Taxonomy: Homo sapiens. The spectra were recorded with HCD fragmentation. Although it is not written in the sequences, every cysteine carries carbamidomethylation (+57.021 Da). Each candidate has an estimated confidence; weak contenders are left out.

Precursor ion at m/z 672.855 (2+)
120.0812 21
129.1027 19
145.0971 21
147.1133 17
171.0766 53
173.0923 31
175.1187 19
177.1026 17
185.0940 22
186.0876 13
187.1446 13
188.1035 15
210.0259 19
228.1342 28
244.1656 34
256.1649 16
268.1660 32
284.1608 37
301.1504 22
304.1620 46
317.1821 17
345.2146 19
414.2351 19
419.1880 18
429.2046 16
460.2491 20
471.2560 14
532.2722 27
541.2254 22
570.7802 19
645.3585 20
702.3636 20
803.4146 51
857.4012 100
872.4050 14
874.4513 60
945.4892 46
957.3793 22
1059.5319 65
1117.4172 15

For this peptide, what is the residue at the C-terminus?
Lysine, i.e. K.

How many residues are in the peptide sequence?
Number of residues: 13.

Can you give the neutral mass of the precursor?
1343.695 Da, where the mass equals 2 times (m/z − 1.00728).

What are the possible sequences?
ATINAATELDTPK
Match confidence: confident

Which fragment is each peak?
129.10 y1-H2O | 145.10 a2 | 147.11 y1 | 173.09 b2 | 244.17 y2 | 268.17 b3-H2O | 345.21 y3 | 471.26 b5 | 702.36 y6 | 803.41 y7 | 874.45 y8 | 945.49 y9 | 1059.53 y10